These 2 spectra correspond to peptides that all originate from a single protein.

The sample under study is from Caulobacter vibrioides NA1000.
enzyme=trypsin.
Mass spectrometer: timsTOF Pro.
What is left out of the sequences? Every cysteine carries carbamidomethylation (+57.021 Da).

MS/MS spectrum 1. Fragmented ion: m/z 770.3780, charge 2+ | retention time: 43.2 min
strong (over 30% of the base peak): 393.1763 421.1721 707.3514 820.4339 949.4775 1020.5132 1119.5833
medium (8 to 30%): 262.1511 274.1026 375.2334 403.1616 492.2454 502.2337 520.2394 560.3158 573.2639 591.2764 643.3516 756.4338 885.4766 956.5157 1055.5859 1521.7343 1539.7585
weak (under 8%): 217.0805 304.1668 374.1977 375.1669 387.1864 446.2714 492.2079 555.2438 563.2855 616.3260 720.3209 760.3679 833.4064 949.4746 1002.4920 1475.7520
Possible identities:
- SEGFVAELM[Oxidation]NAISR [0.99]
Fragment matches: b2 = 217.0805; y2 = 262.1511; b3 = 274.1026; internal GFV = 304.1668; internal LM[Oxidation]N = 375.1669; y3 = 375.2334; a4 = 393.1763; b4-H2O = 403.1616; b4 = 421.1721; y4 = 446.2714; a5 = 492.2454; b5-H2O = 502.2337; b5 = 520.2394; y5 = 560.3158; a6 = 563.2855; b6-H2O = 573.2639; b6 = 591.2764; y6-CH4SO = 643.3516; y6 = 707.3514; b7 = 720.3209; y7-CH4SO = 756.4338; y7 = 820.4339; b8 = 833.4064; y8-CH4SO = 885.4766; y8 = 949.4775; y9-CH4SO = 956.5157; y9 = 1020.5132; y10-CH4SO = 1055.5859; y10 = 1119.5833

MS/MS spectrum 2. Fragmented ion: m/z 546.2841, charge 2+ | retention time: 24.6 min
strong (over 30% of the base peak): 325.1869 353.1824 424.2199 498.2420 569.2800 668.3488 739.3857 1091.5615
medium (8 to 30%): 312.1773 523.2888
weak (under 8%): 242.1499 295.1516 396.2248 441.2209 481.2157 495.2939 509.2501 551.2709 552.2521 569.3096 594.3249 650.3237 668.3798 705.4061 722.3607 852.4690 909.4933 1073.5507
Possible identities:
- [Gln->pyro-Glu]-QAGLAVAGEHR [0.99]
Fragment matches: internal AGL = 242.1499; y2-NH3 = 295.1516; y2 = 312.1773; a4 = 325.1869; b4 = 353.1824; a5 = 396.2248; b5 = 424.2199; y3 = 441.2209; y4-NH3 = 481.2157; a6 = 495.2939; y4 = 498.2420; b6 = 523.2888; y5-H2O = 551.2709; y5-NH3 = 552.2521; y5 = 569.2800; b7 = 594.3249; y6 = 668.3488; y7-NH3 = 722.3607; y7 = 739.3857; y8 = 852.4690; y9 = 909.4933; precursor = 1091.5615

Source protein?
TonB accessory protein exbB (exbB, A0A0H3CAE9).

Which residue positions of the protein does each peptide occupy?
QAGLAVAGEHR (168-178), SEGFVAELMNAISR (283-296).

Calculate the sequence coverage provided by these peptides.
Coverage: 25 of 302 residues, 8%.